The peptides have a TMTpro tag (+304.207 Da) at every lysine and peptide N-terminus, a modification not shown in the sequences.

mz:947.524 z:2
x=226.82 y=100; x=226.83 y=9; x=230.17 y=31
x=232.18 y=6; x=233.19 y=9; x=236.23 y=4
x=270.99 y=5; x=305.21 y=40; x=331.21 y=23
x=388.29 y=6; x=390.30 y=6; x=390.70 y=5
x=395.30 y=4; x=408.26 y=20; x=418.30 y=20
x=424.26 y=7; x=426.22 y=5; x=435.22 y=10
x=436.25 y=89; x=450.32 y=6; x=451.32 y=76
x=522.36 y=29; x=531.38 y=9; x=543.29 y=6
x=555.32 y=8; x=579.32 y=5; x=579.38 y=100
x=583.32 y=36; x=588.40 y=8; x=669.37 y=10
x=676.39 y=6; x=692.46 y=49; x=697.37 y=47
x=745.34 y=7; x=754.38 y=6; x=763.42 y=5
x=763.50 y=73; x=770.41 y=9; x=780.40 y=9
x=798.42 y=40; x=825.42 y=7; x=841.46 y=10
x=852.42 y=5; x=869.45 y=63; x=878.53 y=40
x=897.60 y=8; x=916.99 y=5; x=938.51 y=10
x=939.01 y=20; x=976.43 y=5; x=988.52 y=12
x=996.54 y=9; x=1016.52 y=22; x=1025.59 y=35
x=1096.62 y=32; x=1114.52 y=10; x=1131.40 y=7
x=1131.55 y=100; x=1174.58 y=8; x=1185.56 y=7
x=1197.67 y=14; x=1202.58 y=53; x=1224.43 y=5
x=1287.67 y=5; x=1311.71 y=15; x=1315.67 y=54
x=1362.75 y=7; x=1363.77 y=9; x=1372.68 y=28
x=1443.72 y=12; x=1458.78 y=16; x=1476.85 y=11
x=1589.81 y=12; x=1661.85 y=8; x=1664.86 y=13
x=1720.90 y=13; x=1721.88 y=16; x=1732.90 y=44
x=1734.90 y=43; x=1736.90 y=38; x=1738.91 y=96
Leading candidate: MFNTAFDALGAK
Confidence: 99%
Modified residues: only the fixed ones
Monoisotopic mass: 1893.0316 Da
Intensity explained: 63%
Backbone bonds with an ion: 11 of 11
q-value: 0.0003
Peaks accounted for: whole tag = 305.21, a1 = 408.26, b1 = 436.25, y1 = 451.32, y2 = 522.36, a2 = 555.32, y3 = 579.38, b2 = 583.32, a3 = 669.37, y4 = 692.46, b3 = 697.37, y5 = 763.50, a4 = 770.41, b4-H2O = 780.40, b4 = 798.42, a5 = 841.46, b5-NH3 = 852.42, b5 = 869.45, y6 = 878.53, precursor-H2O^2+ = 938.51, precursor-NH3^2+ = 939.01, a6 = 988.52, b6 = 1016.52, y7 = 1025.59, y8 = 1096.62, b7-NH3 = 1114.52, b7 = 1131.55, b8-NH3 = 1185.56, y9 = 1197.67, b8 = 1202.58, a9 = 1287.67, b9 = 1315.67, b10 = 1372.68, b11 = 1443.72, y11 = 1458.78

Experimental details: The digestion used trypsin. Analysis was carried out on Orbitrap Fusion Lumos.